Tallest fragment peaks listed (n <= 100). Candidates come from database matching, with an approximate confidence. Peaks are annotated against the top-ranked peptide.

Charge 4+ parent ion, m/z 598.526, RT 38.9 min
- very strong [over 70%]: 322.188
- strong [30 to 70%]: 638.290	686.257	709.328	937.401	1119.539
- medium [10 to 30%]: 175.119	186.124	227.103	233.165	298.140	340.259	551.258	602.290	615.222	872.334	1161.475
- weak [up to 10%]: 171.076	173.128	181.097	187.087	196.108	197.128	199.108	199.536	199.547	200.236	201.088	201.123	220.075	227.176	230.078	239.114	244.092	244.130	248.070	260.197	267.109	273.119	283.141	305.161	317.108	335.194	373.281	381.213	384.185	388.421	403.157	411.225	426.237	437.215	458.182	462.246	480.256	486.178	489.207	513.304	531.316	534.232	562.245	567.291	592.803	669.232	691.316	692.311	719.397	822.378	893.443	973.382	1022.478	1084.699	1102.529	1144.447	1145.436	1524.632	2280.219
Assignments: 175.119 [y1], 322.188 [y2], 437.215 [y3], 551.258 [y4], 638.290 [y5], 709.328 [y6], 893.443 [y8], 1119.539 [y10], 248.070 [b2], 486.178 [b4], 615.222 [b5], 686.257 [b6], 872.334 [b7], 973.382 [b8], 1144.447 [b10], 305.161 [y2-NH3], 534.232 [y4-NH3], 691.316 [y6-H2O], 220.075 [a2], 458.182 [a4], 186.124 [int(GK)], 199.108 [int(PE-CO)], 201.088 [int(EA)], 227.103 [int(PE)], 230.078 [int(ND)], 239.114 [int(TH)], 267.109 [int(HE)], 273.119 [int(TNG)], 298.140 [int(PEA)], 317.108 [int(SND)], 411.225 [int(PEAL)], 426.237 [int(KPEA)]
Sequence: C[Carbamidomethyl]STHEAWTNGKPEALASNDFR (confidence 0.99)
Mods: carbamidomethylation on C1
Monoisotopic mass: 2390.0710 Da
Bond coverage: 15 of 20
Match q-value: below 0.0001
Source protein: Putative alpha-actinin (G4VBW4)
Position in protein: 402-422

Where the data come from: Biological source: Schistosoma mansoni. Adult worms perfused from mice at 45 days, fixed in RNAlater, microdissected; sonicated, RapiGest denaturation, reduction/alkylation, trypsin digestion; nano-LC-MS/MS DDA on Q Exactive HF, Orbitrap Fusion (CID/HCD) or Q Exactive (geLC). The protease used was trypsin.